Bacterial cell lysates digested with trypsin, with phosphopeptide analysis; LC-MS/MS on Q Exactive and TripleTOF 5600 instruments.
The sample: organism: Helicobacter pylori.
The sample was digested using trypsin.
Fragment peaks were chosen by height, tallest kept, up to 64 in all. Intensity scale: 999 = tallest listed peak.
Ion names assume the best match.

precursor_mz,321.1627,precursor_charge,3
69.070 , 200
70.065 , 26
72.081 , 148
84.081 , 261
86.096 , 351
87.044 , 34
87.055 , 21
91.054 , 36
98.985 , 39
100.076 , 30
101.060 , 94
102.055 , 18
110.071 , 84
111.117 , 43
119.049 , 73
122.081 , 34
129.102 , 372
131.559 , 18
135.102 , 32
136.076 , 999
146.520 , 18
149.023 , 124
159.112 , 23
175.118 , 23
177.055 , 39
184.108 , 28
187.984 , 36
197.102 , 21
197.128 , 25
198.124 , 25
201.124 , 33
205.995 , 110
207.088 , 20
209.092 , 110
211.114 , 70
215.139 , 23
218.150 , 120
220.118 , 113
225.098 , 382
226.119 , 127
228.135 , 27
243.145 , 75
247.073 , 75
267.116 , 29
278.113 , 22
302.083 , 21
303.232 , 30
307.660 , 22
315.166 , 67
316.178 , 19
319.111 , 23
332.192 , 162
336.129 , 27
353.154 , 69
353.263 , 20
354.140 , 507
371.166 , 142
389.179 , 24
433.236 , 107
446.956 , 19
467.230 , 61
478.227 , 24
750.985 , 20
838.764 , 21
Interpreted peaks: imm(K-NH3) at 84.081; imm(L/I) at 86.096; imm(N) at 87.055; imm(E) at 102.055; imm(H) at 110.071; imm(Y) at 136.076; a_2 at 197.102; y_2-NH3 at 201.124; b_2-H2O at 207.088; y_2 at 218.150; b_2 at 225.098; int NK at 243.145; int YN at 278.113; y_3-NH3 at 315.166; y_3 at 332.192; b_3-H2O at 336.129; b_3 at 354.140; b_4 at 467.230; y_4-NH3 at 478.227
Match: SHEIYNKA
Match confidence: 95%
Lower-ranked matches: none
PTMs: none
Molecular formula: C42H64N12O14
Mass error: -0.2 ppm
Intensity explained: 54%
Precursor neutral mass: 960.466 Da
Order not fixed by the main ion series: S1-H2, K7-A8